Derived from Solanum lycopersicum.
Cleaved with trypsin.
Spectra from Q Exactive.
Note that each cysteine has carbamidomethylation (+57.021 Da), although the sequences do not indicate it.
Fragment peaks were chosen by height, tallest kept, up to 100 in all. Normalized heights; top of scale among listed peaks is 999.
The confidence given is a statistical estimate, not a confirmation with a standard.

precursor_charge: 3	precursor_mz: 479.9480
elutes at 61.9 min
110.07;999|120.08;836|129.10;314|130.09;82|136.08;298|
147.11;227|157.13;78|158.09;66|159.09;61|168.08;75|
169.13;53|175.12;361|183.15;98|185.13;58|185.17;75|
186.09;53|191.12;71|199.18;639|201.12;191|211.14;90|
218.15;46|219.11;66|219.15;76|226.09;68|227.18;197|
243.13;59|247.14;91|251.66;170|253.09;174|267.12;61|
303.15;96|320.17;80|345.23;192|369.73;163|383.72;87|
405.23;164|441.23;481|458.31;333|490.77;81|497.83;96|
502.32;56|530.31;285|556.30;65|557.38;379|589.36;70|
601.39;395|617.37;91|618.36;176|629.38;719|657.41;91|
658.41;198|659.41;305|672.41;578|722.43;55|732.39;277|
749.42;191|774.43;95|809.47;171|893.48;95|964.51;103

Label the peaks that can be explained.
y_1 +R at 175.12, y_3 +GL at 345.23, y_4 +L at 458.31, y_5 +V at 557.38, y_6 +D at 672.41, y_7 +H at 809.47, y_7++ at 405.23, b_2 +YR at 320.17, b_4 +PL at 530.31, b_5 +V at 629.38, b_6++ +H at 383.72, b_7++ +D at 441.23, b_8++ +V at 490.77, y_1-NH3 at 158.09, b_2-NH3 at 303.15, a_5 at 601.39, int PL-CO at 183.15, int PL at 211.14, int HD at 253.09, imm(H) at 110.07, imm(Y) at 136.08

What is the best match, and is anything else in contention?
YRPLVHDVLGLR - 0.99

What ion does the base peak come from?
That's imm(H) at m/z 110.07, in other words the immonium ion of histidine.

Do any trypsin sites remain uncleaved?
It has none.